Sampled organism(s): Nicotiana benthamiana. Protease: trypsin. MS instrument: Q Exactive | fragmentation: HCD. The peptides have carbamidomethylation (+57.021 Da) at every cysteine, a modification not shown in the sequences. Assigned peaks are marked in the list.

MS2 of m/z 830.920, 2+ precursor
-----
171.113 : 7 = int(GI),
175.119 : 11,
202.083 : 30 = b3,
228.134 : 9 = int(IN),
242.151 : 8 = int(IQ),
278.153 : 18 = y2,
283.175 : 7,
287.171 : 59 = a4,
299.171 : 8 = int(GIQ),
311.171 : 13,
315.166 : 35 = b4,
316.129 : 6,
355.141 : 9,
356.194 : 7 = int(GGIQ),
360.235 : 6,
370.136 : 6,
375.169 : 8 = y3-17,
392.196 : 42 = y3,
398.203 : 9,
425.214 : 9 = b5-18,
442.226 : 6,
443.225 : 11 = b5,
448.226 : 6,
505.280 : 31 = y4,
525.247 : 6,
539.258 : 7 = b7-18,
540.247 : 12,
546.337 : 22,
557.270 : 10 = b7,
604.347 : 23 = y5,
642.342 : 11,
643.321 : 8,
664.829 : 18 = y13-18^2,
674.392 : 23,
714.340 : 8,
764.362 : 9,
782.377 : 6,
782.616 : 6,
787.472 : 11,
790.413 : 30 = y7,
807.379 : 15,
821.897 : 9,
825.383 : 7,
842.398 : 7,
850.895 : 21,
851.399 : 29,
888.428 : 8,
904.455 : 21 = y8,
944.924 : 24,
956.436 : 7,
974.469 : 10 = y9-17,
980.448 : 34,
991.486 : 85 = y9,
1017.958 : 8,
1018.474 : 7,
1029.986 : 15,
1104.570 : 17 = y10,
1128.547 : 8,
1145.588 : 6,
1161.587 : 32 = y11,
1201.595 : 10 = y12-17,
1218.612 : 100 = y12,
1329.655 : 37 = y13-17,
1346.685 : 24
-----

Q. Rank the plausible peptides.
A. SGGIQGGISNGEVINMK
Estimated probability: 0.99

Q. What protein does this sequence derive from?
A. Chorismate synthase (LOC104231760, A0A1U7WWY9, Nicotiana sylvestris), residues 338 to 354 (shared; other genes: 1).

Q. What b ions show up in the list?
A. b3, b4, b5 and b7.